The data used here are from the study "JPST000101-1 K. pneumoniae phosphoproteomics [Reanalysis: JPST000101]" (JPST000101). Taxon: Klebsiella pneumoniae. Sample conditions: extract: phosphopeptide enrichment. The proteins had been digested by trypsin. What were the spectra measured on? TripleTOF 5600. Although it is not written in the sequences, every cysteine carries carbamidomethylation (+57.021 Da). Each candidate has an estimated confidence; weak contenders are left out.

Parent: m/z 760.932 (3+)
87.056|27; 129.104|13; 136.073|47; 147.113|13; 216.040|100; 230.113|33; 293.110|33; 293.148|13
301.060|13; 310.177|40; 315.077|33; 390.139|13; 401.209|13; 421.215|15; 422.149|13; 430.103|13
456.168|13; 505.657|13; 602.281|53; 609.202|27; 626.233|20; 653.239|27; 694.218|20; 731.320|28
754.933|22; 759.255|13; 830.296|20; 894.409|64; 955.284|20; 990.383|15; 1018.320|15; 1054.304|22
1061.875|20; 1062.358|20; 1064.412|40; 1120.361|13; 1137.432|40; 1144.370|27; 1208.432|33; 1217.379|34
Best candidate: ASNKY[+79.9663]GEYAY[+79.9663]Y[+79.9663]EYEYK
Posterior probability: 0.35
Could also be: ASNKY[+79.9663]GEY[+79.9663]AY[+79.9663]YEYEYK 0.25; ASNKY[+79.9663]GEY[+79.9663]AYY[+79.9663]EYEYK 0.20
Observed mass: 2279.774 Da
What each peak is for the leading candidate: 216.040 = imm Y(ph), 602.281 = y4, 136.073 = imm Y, 310.177 = y2, 1064.412 = b9, 1217.379 = y7, 731.320 = y5, 87.056 = imm N, 609.202 = y7^2+, 754.933 = parent-H2O^3+, 626.233 = b5-H2O, 830.296 = b7, 1061.875 = y14^2+, 421.215 = y3-H2O, 129.104 = y1-H2O, 147.113 = y1, 293.148 = y2-NH3, 401.209 = b4, 430.103 = Y[+79.9663]GE internal